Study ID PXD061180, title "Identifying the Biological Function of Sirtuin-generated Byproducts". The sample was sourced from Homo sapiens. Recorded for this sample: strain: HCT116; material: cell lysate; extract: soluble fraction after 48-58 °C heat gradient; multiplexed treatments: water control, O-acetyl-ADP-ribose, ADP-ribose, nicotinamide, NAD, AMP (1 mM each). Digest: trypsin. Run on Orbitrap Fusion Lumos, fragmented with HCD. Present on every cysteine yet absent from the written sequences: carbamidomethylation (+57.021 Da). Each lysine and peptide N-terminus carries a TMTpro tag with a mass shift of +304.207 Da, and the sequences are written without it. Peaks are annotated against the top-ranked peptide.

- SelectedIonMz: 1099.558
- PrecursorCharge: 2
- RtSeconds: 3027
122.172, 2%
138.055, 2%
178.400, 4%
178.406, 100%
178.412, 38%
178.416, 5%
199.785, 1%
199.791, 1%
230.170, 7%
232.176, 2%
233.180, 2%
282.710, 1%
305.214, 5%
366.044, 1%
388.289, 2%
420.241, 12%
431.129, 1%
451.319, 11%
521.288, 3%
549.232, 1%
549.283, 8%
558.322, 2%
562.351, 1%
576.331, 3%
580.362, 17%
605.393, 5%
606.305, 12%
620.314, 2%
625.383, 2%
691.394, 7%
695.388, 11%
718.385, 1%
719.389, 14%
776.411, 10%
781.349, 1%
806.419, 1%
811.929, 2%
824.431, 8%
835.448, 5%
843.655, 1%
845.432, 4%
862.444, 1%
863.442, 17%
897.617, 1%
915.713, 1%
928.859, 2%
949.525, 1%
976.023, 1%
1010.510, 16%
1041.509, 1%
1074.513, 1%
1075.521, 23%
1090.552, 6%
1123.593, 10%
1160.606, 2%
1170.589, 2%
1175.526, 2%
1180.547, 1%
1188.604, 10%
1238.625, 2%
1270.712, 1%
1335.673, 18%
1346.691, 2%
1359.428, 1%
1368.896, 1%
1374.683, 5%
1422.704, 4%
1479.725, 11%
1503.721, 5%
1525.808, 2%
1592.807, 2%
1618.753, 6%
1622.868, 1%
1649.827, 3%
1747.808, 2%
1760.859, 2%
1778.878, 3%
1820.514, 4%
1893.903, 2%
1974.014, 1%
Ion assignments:
cleaved tag: 305.214
b1: 420.241
y1: 451.319
a2: 521.288
b2: 549.283
y2-H2O: 562.351
y2: 580.362
b3: 606.305
a4: 691.394
y3: 695.388
b4: 719.389
b5: 776.411
y4-H2O: 806.419
y4: 824.431
a6: 835.448
b6-H2O: 845.432
b6: 863.442
y5: 1010.510
b8: 1075.521
prec-H2O(2+): 1090.552
y6: 1123.593
a9: 1160.606
b9-H2O: 1170.589
b9: 1188.604
y7: 1238.625
y8: 1335.673
a10: 1346.691
b10: 1374.683
y9: 1422.704
y10: 1479.725
b11: 1503.721
y11: 1592.807
b12: 1618.753
y12: 1649.827
b13: 1747.808
y13-H2O: 1760.859
y13: 1778.878
Match: DEGIGSPDIWEDEK (confident)
Modifications: only the fixed ones
Theoretical neutral mass: 2197.1036 Da
Intensity explained: 56%
Backbone bonds with an ion: 13 of 13
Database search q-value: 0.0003
Protein match: Transcription factor AP-4 (TFAP4, Q01664)
Protein's organism: Homo sapiens
Stretches of unproven order: none